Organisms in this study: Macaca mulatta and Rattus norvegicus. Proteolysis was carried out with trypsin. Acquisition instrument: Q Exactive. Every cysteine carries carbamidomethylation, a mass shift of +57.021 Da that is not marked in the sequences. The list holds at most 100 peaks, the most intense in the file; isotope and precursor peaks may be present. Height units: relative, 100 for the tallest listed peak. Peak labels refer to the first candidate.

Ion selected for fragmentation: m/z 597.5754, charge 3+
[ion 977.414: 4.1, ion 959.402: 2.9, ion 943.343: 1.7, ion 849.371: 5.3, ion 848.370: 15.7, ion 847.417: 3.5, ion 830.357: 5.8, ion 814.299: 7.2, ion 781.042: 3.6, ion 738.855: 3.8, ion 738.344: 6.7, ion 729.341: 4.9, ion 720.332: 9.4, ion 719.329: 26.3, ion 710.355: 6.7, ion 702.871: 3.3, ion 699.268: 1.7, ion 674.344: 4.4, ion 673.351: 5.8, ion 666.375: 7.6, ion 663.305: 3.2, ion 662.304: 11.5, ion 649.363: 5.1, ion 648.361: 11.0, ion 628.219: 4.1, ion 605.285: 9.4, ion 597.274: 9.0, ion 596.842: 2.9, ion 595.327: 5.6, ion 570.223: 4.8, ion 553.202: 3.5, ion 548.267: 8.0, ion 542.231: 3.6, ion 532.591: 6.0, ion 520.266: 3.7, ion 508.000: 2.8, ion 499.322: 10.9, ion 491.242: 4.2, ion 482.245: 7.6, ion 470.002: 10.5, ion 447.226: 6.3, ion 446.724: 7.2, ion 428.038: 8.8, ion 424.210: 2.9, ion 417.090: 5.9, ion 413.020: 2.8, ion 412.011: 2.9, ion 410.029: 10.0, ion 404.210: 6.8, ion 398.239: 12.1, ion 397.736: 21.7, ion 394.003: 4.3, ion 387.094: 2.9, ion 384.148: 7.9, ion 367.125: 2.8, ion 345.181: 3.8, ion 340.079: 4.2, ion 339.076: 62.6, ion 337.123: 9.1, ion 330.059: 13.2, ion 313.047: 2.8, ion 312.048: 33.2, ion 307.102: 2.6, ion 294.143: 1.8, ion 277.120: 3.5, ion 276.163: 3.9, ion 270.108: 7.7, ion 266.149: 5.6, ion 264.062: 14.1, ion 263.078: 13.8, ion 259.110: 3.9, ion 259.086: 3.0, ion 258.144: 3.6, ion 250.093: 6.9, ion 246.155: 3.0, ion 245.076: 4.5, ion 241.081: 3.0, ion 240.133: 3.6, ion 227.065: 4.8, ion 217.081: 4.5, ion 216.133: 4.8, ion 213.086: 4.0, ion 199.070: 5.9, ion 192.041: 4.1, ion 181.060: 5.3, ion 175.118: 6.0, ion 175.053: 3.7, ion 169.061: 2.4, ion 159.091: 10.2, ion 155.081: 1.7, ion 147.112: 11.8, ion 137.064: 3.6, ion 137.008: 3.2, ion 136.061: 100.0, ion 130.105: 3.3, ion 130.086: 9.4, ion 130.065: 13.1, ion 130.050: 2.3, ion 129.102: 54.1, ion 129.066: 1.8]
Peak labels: y1 147.112; y4 404.210; y5 491.242; y6 548.267; y7 605.285; y8 662.304; y9 719.329; y10 848.370; y11 977.414; b2 245.076; b6 628.219; b7 814.299; b8 943.343; y1-H2O 129.102; y1-NH3 130.086; y2-H2O 258.144; y7-H2O 2+ 294.143; y10-H2O 830.357; y11-H2O 959.402; b2-H2O 227.065; a2 217.081; DPG internal 270.108; PGDN internal 384.148; PGDNWE internal 699.268; imm. W 159.091; y8 13C 663.305; y9 13C 720.332; y10 13C 849.371
Interpretation: EDPGDNWEEGGGGSGAEK (99%)
Modified residues: none
Molecular formula: C72H103N21O33
Calculated monoisotopic mass: 1789.7027 Da
Precursor mass error: +0.9 ppm
Intensity explained: 30%
Bond coverage: 11 of 17
Source protein: Protein CDV3 homolog (Cdv3, Q5XIM5)
Protein positions: 142-159
Precursor neutral mass: 1789.704 Da
Order not fixed by the main ion series: E1-D2, P3-N6, G15-E17